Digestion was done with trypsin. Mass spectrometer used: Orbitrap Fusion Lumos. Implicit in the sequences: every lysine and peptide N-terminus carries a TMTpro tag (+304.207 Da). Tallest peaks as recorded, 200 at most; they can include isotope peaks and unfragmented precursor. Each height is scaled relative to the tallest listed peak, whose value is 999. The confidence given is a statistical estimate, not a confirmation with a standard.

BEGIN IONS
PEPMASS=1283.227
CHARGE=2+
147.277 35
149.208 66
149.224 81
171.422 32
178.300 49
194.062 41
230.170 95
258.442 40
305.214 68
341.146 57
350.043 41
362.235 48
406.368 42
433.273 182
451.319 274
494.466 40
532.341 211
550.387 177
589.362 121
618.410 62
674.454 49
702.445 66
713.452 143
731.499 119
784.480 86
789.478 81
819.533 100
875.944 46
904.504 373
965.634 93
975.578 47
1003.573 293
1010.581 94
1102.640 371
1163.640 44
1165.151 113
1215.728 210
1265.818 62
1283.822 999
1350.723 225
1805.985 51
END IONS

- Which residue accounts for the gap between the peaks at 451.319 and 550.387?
  The distance between the peaks is 99.068, which fits the residue mass of valine (V), 99.068.

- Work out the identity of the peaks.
  - y1 +K, 451.319
- y2 +V, 550.387
- y3 +Y, 713.452
- y4 +A, 784.480
- y6 +PE, 1010.581
- y9 +PEN, 1350.723
- b1 +G, 362.235
- b2 +A, 433.273
- b3 +V, 532.341
- b4 +G, 589.362
- b5 +L, 702.445
- b6 +S, 789.478
- b7 +D, 904.504
- b8 +V, 1003.573
- b9 +V, 1102.640
- b10 +I, 1215.728
- a5, 674.454
- a8, 975.578
- internal-PEN, 341.146
- intact tag, 305.214

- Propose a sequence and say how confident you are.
  GAVGLSDVVIPENPEAYVK, 99%